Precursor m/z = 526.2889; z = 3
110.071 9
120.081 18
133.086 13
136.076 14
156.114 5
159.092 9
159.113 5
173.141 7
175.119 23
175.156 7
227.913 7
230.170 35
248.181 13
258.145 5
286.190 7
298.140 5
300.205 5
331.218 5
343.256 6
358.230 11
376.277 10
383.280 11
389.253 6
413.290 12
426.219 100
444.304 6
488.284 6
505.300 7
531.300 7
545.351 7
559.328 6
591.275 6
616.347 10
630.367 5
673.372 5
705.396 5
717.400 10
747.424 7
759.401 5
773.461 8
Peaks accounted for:
y1 +R 175.119
y4 +AIE 488.284
b1 +[TMT6plex]-I 343.256
b2 +T 444.304
b3 +D 559.328
b4 +G 616.347
b5 +T 717.400
intact tag 230.170
Call: [TMT6plex]-ITDGTMLQAIER
Assignment confidence: strong, 90%
Could also be: none found
Theoretical neutral mass: 1575.8493 Da; Bonds covered: 7 of 11; From protein: Coatomer subunit gamma-2 (COPG2, Q9UBF2); Measured neutral mass: 1575.845 Da; Residues the ladder does not order: M6-Q8, A9-E11

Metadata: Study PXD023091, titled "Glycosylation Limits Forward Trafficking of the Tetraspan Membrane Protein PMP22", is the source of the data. The origin of the sample is Homo sapiens. Recorded for this sample: strain: HEK293; material: cell lysate; treatment: anti-myc co-immunoprecipitation (PMP22 bait); extract: anti-myc immunoprecipitate; method: TMT 6-plex, MudPIT LC-MS/MS. Proteins were proteolysed with trypsin. The fragments were produced by HCD.